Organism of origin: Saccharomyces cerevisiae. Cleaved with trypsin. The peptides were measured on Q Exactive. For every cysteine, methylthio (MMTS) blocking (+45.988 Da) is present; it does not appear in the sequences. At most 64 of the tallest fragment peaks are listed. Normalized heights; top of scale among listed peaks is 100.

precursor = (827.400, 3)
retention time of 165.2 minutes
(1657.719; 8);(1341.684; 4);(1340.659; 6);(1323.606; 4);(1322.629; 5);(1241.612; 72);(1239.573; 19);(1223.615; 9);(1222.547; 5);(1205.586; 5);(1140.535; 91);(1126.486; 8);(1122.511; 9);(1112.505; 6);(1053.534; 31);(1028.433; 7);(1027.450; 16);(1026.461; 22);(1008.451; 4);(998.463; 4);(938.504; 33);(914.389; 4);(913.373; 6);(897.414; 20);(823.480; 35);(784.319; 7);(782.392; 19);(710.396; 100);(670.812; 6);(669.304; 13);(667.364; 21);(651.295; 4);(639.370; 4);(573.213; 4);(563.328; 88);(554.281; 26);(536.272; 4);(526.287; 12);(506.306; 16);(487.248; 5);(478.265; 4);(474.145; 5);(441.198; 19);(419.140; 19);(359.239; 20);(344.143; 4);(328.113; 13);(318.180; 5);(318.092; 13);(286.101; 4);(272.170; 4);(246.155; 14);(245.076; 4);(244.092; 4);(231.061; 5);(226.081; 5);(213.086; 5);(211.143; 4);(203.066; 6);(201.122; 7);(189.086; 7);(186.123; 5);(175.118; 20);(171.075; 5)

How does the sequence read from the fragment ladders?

The 3+ precursor ion, m/z 827.400, has neutral mass 2479.178 Da.

y fragments, read from the C-terminus, starting with one water and one proton (19.018):
y1 175.118: +156.100 = R
y2 246.155: +71.037 = A
y3 359.239: +113.084 = L/I
y4 506.306: +147.067 = F
y5 563.328: +57.022 = G
y6 710.396: +147.068 = F
y7 823.480: +113.084 = L/I
y8 938.504: +115.024 = D
y9 1053.534: +115.030 = D
y11 1241.612: +188.078 = a gap that fits G + M, or S + T (order open)
The whole peptide (MH+) lies 1238.57 above the last y ion, matching a gap, not read here

The b ladder begins at 1.007 (a proton) and is read from the N-terminus:
b2 211.143: +210.136 = a gap that fits L/I + P (order open)
b4 441.198: +230.055 = perhaps D + D
b5 554.281: +113.083 = L/I
b6 667.364: +113.083 = L/I
b7 782.392: +115.028 = D
b8 897.414: +115.022 = D
b9 1026.461: +129.047 = E
b11 1239.573: +213.112 = a gap that fits G + R, or N + V (order open)

Together the steps give [gap 210.136][gap 230.055]LLDDE[gap 213.112][gap 188.078]DDLFGFLAR, with each open stretch written as its mass. Leu and Ile weigh the same, so both are written L.

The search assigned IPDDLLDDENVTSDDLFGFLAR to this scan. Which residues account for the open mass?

210.136: IP, 210.137 by calculation
230.055: DD, 230.054 by calculation
213.112: NV, 213.111 by calculation
188.078: TS, 188.080 by calculation
Peptide mass: 2479.175 Da (calculated).

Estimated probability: 99%
Interpreted peaks: y1+ 175.12 | y2+ 246.16 | y3+ 359.24 | y4+ 506.31 | y5+ 563.33 | y6+ 710.40 | y7+ 823.48 | y8+ 938.50 | y9+ 1053.53 | y11+ 1241.61 | b2+ 211.14 | b4+ 441.20 | b5+ 554.28 | b6+ 667.36 | b7+ 782.39 | b8+ 897.41 | b9+ 1026.46 | b11+ 1239.57 | b5-H2O+ 536.27 | b9-H2O+ 1008.45 | b11-NH3+ 1222.55 | a5+ 526.29 | a6+ 639.37 | a9+ 998.46 | int TS-H2O 171.08 | int TS 189.09 | int VT 201.12 | int SD 203.07 | int PD 213.09 | int EN-H2O 226.08 | int DD 231.06 | int EN 244.09 | int DE 245.08 | int SDD 318.09 | int LFG 318.18 | int PDD 328.11 | int DDL 344.14 | int TSDD 419.14 | int DDEN 474.15 | int PDDLLD 669.30